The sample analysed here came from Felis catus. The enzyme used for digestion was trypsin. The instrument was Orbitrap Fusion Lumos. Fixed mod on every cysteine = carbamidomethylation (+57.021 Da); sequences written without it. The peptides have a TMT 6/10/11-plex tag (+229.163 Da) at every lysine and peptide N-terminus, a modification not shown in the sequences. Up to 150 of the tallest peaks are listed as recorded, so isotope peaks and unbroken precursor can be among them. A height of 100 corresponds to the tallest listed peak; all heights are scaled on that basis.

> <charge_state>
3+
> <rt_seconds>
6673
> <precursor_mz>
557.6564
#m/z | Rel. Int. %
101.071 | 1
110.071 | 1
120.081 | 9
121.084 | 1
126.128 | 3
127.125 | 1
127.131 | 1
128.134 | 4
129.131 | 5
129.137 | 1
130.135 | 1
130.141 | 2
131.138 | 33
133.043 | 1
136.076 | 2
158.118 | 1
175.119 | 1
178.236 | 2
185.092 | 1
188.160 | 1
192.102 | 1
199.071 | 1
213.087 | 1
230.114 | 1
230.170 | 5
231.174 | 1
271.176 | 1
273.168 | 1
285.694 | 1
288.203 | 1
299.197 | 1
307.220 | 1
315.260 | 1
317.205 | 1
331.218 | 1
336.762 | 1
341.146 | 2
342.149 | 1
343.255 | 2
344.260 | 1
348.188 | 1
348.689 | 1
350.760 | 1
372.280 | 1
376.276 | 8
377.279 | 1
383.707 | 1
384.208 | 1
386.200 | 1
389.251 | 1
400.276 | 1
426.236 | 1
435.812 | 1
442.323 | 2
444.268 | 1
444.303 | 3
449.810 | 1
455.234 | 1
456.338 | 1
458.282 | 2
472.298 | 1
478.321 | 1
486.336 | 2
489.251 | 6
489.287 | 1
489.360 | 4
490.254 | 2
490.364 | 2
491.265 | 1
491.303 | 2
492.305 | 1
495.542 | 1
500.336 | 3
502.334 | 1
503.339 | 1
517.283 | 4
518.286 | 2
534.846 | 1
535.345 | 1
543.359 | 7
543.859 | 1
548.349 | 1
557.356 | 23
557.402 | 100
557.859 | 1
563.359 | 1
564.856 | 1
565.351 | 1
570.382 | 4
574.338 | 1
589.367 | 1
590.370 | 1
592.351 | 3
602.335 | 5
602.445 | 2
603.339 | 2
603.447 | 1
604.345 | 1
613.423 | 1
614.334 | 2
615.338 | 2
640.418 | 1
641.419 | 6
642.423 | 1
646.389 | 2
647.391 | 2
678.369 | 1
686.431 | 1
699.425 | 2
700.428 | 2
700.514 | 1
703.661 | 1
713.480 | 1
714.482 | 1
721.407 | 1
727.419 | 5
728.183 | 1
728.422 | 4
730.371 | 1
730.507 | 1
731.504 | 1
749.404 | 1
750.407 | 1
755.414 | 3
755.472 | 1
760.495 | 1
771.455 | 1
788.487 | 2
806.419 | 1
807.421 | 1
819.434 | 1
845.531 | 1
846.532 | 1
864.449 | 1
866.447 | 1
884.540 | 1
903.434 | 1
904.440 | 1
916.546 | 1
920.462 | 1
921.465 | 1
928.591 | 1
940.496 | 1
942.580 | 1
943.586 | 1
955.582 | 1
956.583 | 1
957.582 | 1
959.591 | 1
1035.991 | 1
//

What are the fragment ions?
y1 376.28, y2 491.30, y3 592.35, y4 755.41, b1 343.26, b2 442.32, b3 570.38, b4 641.42, b5 788.49, b6 916.55, y3-H2O 574.34, y5-NH3 866.45, b5-NH3 771.46, a1 315.26, a4 613.42, a5 760.50, imm Q 101.07, imm F 120.08, imm Y 136.08, cleaved tag 230.17, reporter ion 126.13, reporter ion 127.13, reporter ion 127.13, reporter ion 128.13, reporter ion 129.13, reporter ion 129.14, reporter ion 130.14, reporter ion 130.14, reporter ion 131.14, imm F isotope 121.08, cleaved tag isotope 231.17, b1 isotope 344.26, y1 isotope 377.28, y2 isotope 492.31, b4 isotope 642.42

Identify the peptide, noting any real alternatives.
LVQAFQYTDK (confidence 99%)
Probable co-eluting peptide: TGEPIPDQLLK (3+, m/z 557.00): y2 489.36, b3 517.28, y3 602.45, b4 614.33, b5 727.42, y4 730.51, y5 845.53, y6 942.58